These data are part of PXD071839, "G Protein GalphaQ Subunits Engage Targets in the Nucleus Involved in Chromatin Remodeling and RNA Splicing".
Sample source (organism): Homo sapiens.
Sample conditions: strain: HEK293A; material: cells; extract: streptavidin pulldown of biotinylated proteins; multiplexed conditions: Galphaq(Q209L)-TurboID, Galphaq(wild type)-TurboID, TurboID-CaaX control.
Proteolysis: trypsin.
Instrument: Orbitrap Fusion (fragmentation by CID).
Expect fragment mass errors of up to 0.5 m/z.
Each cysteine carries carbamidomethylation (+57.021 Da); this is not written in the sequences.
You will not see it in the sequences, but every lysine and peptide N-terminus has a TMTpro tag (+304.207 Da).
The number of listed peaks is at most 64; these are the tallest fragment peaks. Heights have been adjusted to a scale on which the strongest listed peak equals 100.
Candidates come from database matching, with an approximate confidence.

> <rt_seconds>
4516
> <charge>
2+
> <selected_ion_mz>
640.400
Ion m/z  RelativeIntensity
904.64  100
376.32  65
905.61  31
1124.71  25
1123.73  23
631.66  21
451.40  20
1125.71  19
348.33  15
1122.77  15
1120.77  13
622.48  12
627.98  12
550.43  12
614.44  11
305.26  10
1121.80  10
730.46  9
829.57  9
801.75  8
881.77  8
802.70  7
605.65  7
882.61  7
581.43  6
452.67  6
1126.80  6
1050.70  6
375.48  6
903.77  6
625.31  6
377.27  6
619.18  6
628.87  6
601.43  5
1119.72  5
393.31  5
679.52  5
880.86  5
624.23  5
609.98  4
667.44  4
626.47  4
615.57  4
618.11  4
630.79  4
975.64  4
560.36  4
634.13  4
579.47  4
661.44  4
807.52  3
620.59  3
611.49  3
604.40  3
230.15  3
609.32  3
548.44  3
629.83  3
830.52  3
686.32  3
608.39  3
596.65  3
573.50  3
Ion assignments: 451.40 = y1 +K; 550.43 = y2 +V; 679.52 = y3 +E; 807.52 = y5 +GA; 904.64 = y6 +P; 376.32 = b1 +A; 601.43 = b4 +PGA; 730.46 = b5 +E; 829.57 = b6 +V; 661.44 = y3-H2O; 348.33 = a1; 631.66 = prec-H2O^2; 377.27 = b1 13C; 830.52 = b6 13C; 905.61 = y6 13C
ID: APGAEVK [confident, 99%]
Modified residues: only the fixed ones
Elemental formula: C45[13C]14H100N10[15N]4O16
Calculated monoisotopic mass: 1278.7793 Da
Intensity explained: 48%
Backbone bonds with an ion: 5 of 6
Organism: Homo sapiens
Precursor neutral mass: 1278.785 Da
Order taken from the database: G3-A4